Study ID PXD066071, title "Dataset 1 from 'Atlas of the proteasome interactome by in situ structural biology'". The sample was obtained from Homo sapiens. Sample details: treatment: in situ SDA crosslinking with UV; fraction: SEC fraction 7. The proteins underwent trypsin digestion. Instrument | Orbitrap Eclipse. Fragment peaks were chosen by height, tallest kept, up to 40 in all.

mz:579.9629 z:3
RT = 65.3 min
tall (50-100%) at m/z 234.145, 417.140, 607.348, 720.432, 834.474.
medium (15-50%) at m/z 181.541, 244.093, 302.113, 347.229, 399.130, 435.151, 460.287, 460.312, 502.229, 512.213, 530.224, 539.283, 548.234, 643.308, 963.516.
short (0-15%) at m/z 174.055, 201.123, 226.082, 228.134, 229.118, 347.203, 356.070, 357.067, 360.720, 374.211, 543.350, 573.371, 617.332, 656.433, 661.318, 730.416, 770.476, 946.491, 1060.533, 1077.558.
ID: EW[Trp->Kynurenin]DLLNENIM[Oxidation]LLSK, 0.90
Modifications: oxidation to kynurenine on W2 and oxidation on M10
Monoisotopic mass: 1736.8655 Da
Intensity explained: 78%
Bond coverage: 10 of 13
From protein: 26S proteasome non-ATPase regulatory subunit 12 (PSMD12, O00232)
Protein positions: 79-92
Order not fixed by the main ion series: E1-D3, S13-K14
Peaks accounted for:
201.12 int(LS)
226.08 int(NE-H2O)
228.13 int(LN)
229.12 int(DL)
234.15 y2
244.09 int(NE)
302.11 b2-H2O
347.23 y3
360.72 y6++
374.21 int(IM[Oxidation]L)
417.14 b3-H2O
435.15 b3
460.31 y4
530.22 b4-H2O
539.28 y9++
543.35 y5-CH4SO
548.23 b4
607.35 y5
643.31 b5-H2O
656.43 y6-CH4SO
661.32 b5
720.43 y6
770.48 y7-CH4SO
834.47 y7
946.49 y8-NH3
963.52 y8
1060.53 y9-NH3
1077.56 y9